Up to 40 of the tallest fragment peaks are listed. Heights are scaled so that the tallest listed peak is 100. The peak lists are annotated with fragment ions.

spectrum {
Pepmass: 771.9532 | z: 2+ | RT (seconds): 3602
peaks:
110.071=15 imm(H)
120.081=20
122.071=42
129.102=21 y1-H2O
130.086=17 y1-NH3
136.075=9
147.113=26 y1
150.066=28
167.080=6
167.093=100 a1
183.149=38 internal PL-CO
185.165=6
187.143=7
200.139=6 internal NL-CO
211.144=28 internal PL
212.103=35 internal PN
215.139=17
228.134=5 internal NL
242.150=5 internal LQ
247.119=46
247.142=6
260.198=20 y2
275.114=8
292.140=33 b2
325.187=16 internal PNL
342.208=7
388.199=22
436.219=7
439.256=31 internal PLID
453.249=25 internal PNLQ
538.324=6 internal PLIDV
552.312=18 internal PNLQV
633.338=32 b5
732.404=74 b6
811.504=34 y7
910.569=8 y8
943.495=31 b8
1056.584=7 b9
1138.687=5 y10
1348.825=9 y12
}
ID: H(+57.02)PLIDVPNLQVIK
Confidence: likely, 70%
Not ruled out: (+57.02)-HPLIDVPNLQVIK (long shot, 20%)

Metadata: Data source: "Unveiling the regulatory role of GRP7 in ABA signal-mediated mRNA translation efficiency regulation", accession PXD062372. Organism: Arabidopsis thaliana. Sample details: material: seedlings, 3 days old; strain: Col-0; genotype: pACTIN2::FLAG-eL18y transgenic; extract: anti-FLAG immunoprecipitate; method: in-gel digest, nanoLC-MS/MS Q Exactive. Enzyme: trypsin. Fragmentation method: HCD.